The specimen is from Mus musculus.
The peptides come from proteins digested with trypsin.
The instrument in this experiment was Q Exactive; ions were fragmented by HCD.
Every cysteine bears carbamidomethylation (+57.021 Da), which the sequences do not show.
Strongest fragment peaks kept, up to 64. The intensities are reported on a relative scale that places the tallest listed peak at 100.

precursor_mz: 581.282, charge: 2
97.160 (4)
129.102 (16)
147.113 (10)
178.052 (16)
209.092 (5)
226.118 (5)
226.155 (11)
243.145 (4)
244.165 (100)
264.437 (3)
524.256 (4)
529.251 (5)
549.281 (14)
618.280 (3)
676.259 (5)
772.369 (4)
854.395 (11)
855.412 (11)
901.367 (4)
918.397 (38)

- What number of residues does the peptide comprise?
  10 residues in total.

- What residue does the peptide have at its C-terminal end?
  Residue: lysine (K).

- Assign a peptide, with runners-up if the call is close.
  NKM(+15.99)DIQGDPK 99%

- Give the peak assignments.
  y1-18 (129.102), y1 (147.113), b2-17 (226.118), y2-18 (226.155), b2 (243.145), y2 (244.165), y9^2+ (524.256), precursor-64^2+ (549.281), b8-64 (854.395), b8-17 (901.367), b8 (918.397)

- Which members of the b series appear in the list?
  b2 and b8.

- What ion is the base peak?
  The peak at m/z 244.165 is assigned to y2, which represents the last 2 residues (PK), charge 1+.